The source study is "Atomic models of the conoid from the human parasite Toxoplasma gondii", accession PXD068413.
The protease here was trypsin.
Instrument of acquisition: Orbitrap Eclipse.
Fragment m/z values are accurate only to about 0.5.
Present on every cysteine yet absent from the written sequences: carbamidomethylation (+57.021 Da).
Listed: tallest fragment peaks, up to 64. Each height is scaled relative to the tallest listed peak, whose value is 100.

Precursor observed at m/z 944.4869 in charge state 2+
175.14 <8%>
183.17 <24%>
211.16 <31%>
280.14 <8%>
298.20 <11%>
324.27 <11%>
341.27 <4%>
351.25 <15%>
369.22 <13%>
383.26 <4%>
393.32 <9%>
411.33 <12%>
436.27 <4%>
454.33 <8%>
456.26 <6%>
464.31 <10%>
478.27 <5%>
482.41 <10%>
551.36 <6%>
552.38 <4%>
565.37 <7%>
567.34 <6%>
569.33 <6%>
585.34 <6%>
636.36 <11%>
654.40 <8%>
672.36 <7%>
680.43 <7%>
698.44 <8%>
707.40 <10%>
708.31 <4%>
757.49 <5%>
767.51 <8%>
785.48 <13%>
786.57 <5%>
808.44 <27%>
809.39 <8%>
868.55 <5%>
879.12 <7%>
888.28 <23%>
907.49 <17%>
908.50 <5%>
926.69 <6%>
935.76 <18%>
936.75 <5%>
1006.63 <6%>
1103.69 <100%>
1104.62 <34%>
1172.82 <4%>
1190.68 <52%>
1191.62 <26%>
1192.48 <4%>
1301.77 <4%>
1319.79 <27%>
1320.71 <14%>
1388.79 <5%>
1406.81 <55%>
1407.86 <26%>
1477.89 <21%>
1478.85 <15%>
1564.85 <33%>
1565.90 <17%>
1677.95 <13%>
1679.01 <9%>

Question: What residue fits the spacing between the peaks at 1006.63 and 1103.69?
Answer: The two peaks differ by 97.06; this matches proline (P), residue mass 97.05.

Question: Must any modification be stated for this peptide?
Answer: No, nothing to report.

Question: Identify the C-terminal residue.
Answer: Arginine, symbol R.

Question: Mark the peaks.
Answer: 175.14 y1+, 183.17 a2+, 211.16 b2+, 324.27 b3+, 383.26 a4+, 393.32 b4-H2O+, 411.33 b4+, 464.31 b5-H2O+, 478.27 y4+, 482.41 b5+, 551.36 b6-H2O+, 565.37 y5+, 569.33 b6+, 636.36 y6+, 680.43 b7-H2O+, 698.44 b7+, 707.40 y7+, 708.31 y7+ 13C, 757.49 a8+, 767.51 b8-H2O+, 785.48 b8+, 786.57 b8+ 13C, 808.44 y8+, 809.39 y8+ 13C, 879.12 y18-H2O++, 888.28 y18++, 907.49 y9+, 908.50 y9+ 13C, 935.76 precursor-H2O++, 1006.63 y10+, 1103.69 y11+, 1104.62 y11+ 13C, 1190.68 y12+, 1191.62 y12+ 13C, 1301.77 y13-H2O+, 1319.79 y13+, 1320.71 y13+ 13C, 1388.79 y14-H2O+, 1406.81 y14+, 1407.86 y14+ 13C, 1477.89 y15+, 1478.85 y15+ 13C, 1564.85 y16+, 1565.90 y16+ 13C, 1677.95 y17+, 1679.01 y17+ 13C

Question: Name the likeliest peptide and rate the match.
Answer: LPLSASESPVVTAASSSER
Probability correct: 0.99
Alternatives: n/a

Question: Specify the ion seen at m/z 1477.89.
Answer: At m/z 1477.89 the ion is y15+, which denotes the last 15 residues (ASESPVVTAASSSER), charge 1+.

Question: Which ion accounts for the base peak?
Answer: Ion: y11+. m/z: 1103.69. Corresponds to the last 11 residues (PVVTAASSSER), charge 1+.

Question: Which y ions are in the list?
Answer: y1, y4, y5, y6, y7, y8, y9, y10, y11, y12, y13, y14, y15, y16, y17 and y18.

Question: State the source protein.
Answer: non-specific serine/threonine protein kinase (CDPK6, S8EQY1), residues 728 to 746.